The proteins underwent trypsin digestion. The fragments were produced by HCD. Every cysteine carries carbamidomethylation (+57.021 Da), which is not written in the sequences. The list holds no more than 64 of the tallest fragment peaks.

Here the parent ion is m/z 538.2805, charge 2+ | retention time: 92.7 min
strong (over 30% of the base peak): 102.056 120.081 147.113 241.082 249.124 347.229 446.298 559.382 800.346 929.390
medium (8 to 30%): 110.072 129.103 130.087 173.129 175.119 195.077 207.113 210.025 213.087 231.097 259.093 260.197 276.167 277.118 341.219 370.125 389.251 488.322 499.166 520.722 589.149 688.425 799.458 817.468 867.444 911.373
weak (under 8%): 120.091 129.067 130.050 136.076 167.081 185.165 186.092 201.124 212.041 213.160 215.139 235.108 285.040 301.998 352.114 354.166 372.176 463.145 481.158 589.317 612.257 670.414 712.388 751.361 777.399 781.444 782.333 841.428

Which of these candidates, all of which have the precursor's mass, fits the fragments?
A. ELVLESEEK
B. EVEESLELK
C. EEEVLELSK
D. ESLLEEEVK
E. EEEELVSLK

E, namely EEEELVSLK. b and y ions with a match: 1 for A, 2 for B, 5 for C, 1 for D and 8 for E.

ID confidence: very high, 99%
Ions assigned:
147.113	y1
260.197	y2
347.229	y3
446.298	y4
559.382	y5
688.425	y6
817.468	y7
259.093	b2
129.103	y1-H2O
130.087	y1-NH3
215.139	y4-NH3++
670.414	y6-H2O
799.458	y7-H2O
241.082	b2-H2O
370.125	b3-H2O
499.166	b4-H2O
612.257	b5-H2O
102.056	a1
231.097	a2
173.129	SL-CO internal
185.165	LV-CO internal
201.124	SL internal
213.160	LV internal
354.166	EEL-H2O internal
372.176	EEL internal